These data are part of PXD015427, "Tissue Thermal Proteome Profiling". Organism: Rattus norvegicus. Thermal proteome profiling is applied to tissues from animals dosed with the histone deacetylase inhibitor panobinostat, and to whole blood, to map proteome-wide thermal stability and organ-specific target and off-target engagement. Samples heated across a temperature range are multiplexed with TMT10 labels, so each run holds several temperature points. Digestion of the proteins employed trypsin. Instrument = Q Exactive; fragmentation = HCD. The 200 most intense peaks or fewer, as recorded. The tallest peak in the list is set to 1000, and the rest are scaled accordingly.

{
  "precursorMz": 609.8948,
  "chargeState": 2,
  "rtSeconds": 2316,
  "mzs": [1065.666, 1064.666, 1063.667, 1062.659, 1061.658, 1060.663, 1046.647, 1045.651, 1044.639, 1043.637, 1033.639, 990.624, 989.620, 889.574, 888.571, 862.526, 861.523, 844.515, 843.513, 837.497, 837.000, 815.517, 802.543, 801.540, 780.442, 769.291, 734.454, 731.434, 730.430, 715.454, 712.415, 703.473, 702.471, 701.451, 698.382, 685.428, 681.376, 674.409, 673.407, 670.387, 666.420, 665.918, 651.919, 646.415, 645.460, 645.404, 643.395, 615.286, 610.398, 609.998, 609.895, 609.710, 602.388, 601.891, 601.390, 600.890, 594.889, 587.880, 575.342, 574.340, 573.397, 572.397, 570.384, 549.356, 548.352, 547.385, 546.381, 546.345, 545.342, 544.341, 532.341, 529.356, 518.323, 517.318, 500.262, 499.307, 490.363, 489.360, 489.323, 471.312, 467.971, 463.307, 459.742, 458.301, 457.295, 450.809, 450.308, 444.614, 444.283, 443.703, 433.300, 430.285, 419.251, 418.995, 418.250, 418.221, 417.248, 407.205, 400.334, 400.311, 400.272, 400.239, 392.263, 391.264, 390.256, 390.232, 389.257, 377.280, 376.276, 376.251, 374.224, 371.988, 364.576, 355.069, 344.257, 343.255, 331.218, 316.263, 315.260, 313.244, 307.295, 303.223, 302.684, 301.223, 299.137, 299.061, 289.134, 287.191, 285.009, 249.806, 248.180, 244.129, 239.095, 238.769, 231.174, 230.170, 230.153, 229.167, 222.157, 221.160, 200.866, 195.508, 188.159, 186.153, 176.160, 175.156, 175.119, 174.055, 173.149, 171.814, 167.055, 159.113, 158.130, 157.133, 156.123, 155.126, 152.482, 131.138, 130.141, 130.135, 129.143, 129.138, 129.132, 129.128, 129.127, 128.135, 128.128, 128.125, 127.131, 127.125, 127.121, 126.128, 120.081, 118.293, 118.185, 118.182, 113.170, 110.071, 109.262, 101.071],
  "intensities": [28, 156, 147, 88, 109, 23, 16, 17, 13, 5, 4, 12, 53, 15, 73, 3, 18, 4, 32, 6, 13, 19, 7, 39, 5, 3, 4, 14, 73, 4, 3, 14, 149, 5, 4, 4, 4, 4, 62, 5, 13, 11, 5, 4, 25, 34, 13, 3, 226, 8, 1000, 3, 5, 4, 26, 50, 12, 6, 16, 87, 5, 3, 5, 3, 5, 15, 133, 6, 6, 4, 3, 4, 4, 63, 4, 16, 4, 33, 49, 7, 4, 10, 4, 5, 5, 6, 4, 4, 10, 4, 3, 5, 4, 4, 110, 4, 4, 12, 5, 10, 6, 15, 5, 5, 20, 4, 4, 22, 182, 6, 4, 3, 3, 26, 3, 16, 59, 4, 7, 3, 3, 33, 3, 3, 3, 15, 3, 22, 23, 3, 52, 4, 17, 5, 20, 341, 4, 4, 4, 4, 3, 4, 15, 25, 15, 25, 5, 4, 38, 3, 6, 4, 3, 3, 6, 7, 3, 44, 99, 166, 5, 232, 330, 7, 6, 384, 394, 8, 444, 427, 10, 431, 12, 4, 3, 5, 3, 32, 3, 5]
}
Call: (tmt)-TSVGVGLK(tmt)
Estimated confidence: 99%
Elemental formula: C49[13C]8H101N11[15N]2O15
Calculated mass: 1217.7749 Da
Precursor mass error: +0.1 ppm
Intensity explained: 80%
Bonds covered: 7 of 7
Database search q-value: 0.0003
Protein: Agrin (Agrn, P25304)
Observed mass: 1217.775 Da
Order taken from the database: none
Fragment assignments: 376.276 (y1) | 489.360 (y2) | 546.381 (y3) | 702.471 (y5) | 801.540 (y6) | 888.571 (y7) | 331.218 (b1) | 418.250 (b2) | 517.318 (b3) | 574.340 (b4) | 673.407 (b5) | 730.430 (b6) | 843.513 (b7) | 529.356 (y3-NH3) | 400.239 (b2-H2O) | 499.307 (b3-H2O) | 712.415 (b6-H2O) | 303.223 (a1) | 390.256 (a2) | 489.323 (a3) | 546.345 (a4) | 815.517 (a7) | 600.890 (prec-H2O++) | 609.895 (prec++) | 244.129 (internal SVG) | 230.170 (whole tag) | 126.128 (reporter) | 127.121 (reporter) | 127.125 (reporter) | 127.131 (reporter) | 128.125 (reporter) | 128.128 (reporter) | 128.135 (reporter) | 129.127 (reporter) | 129.128 (reporter) | 129.132 (reporter) | 129.138 (reporter) | 129.143 (reporter) | 130.135 (reporter) | 130.141 (reporter) | 131.138 (reporter) | 231.174 (whole tag 13C) | 377.280 (y1 13C) | 419.251 (b2 13C) | 490.363 (y2 13C) | 518.323 (b3 13C) | 547.385 (y3 13C) | 575.342 (b4 13C) | 601.390 (prec-H2O++ 13C) | 601.891 (prec-H2O++ 13C2) | 602.388 (prec-H2O++ 13C3) | 610.398 (prec++ 13C) | 674.409 (b5 13C) | 703.473 (y5 13C) | 731.434 (b6 13C) | 802.543 (y6 13C) | 844.515 (b7 13C) | 889.574 (y7 13C)